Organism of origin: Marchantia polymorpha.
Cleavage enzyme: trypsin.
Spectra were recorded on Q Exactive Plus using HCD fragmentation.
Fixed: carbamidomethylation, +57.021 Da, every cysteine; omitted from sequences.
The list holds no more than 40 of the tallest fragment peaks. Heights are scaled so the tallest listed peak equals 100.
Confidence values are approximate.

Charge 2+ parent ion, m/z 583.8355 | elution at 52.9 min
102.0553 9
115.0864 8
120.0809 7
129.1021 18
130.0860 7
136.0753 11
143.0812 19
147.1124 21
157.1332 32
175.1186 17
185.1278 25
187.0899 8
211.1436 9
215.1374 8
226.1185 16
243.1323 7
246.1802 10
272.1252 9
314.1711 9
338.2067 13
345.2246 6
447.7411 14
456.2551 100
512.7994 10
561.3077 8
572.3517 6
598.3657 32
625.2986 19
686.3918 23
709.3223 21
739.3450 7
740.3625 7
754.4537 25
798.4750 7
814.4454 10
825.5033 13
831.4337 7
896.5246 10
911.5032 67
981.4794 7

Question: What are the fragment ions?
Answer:
- y1, 175.1186
- y3, 345.2246
- y5, 572.3517
- y6, 686.3918
- y7, 814.4454
- y8, 911.5032
- y8++, 456.2551
- y9++, 512.7994
- b2, 143.0812
- y8-NH3++, 447.7411
- a2, 115.0864
- internal AL-CO, 157.1332
- internal AL, 185.1278
- internal LP, 211.1436
- internal PQ, 226.1185

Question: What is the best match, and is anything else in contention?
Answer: {"AALPQNVQGLR": "99%"}

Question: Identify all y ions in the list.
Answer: y1, y3, y5, y6, y7, y8 and y9.